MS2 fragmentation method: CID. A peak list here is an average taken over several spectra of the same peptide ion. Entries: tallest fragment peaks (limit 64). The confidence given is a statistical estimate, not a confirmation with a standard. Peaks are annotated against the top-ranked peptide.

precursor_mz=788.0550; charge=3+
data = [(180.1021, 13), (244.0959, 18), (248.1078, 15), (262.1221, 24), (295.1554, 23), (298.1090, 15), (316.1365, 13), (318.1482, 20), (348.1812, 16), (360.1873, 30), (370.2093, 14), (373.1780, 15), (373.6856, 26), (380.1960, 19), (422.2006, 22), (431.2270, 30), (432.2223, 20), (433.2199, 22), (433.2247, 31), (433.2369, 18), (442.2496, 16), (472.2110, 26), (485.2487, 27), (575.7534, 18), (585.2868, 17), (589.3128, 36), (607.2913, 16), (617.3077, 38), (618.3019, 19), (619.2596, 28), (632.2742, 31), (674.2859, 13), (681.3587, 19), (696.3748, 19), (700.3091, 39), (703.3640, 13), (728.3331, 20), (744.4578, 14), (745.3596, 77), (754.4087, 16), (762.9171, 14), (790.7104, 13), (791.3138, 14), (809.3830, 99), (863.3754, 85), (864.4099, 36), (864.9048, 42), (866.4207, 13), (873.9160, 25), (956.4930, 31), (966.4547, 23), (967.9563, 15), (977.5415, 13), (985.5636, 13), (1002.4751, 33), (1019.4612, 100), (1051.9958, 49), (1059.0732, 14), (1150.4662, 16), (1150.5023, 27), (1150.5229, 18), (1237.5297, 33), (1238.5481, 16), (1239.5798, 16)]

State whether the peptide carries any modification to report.
Yes, it has oxidation on M2 and carbamidomethylation on C18.

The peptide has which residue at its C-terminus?
R, that is, arginine.

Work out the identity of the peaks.
472.2110 [y3] | 585.2868 [y4] | 700.3091 [y5] | 863.3754 [y6] | 1019.4612 [y8] | 1150.5023 [y9] | 575.7534 [y9^2] | 1237.5297 [y10] | 619.2596 [y10^2] | 809.3830 [y14^2] | 966.4547 [y16^2] | 360.1873 [b3] | 431.2270 [b4] | 617.3077 [b5] | 745.3596 [b6] | 864.4099 [y15-18^2] | 864.9048 [y15-17^2] | 681.3587 [b6-64] | 728.3331 [b6-17] | 589.3128 [a5] | 318.1482 [internal M[Oxidation]VA] | 485.2487 [internal VAWQ] | 618.3019 [b5 isotope] | 1238.5481 [y10 isotope]

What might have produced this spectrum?
IM[Oxidation]VAWQPIGISMGVYDIC[Carbamidomethyl]HR
Assignment confidence: 99%

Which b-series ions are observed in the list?
b3, b4, b5 and b6.